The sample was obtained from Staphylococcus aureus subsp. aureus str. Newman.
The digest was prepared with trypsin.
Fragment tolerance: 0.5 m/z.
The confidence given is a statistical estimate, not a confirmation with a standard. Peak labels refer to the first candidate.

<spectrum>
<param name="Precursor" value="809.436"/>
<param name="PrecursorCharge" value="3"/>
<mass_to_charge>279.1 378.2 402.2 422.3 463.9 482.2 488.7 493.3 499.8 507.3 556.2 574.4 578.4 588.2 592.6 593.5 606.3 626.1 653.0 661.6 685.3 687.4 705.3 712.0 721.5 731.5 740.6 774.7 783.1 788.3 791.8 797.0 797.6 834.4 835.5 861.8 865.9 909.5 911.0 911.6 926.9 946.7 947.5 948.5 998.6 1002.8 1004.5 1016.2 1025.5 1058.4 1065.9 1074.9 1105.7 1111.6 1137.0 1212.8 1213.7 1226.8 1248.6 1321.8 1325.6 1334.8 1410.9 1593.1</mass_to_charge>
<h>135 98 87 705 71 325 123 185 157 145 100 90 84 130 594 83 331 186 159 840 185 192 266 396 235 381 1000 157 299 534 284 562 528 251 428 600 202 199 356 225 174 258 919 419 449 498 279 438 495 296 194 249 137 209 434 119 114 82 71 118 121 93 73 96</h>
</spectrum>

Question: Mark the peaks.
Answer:
422.3	y4
592.6	y6 +GL
721.5	y7 +E
835.5	y8 +N
998.6	y9 +Y
499.8	y9²⁺
1111.6	y10 +I
1321.8	y12 +PI
661.6	y12²⁺
712.0	y13²⁺ +T
740.6	y14²⁺ +G
1593.1	y15 +I
861.8	y16²⁺ +E
911.0	y17²⁺ +V
1025.5	y19²⁺ +DI
1074.9	y20²⁺ +V
279.1	b2 +DY
378.2	b3 +V
493.3	b4 +D
606.3	b5 +I
705.3	b6 +V
834.4	b7 +E
947.5	b8 +I
1004.5	b9 +G
1105.7	b10 +T
946.7	b17²⁺
1002.8	b18²⁺ +L
1137.0	b21²⁺ +PAV
574.4	y6-H2O
588.2	b5-H2O
687.4	b6-H2O
1410.9	b13-H2O
578.4	a5
593.5	y6 iso1
948.5	b8 iso1

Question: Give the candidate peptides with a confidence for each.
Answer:
  DYVDIVEIGTPIIYNEGLPAVK(+8) - almost certain, 99%

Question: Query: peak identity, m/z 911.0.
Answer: m/z 911.0: y17²⁺, the last 17 residues (VEIGTPIIYNEGLPAVK), charge 2+.

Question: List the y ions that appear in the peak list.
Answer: y4, y6, y7, y8, y9, y10, y12, y13, y14, y15, y16, y17, y19 and y20.

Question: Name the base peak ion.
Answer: m/z 740.6 is y14²⁺: the last 14 residues (GTPIIYNEGLPAVK), charge 2+.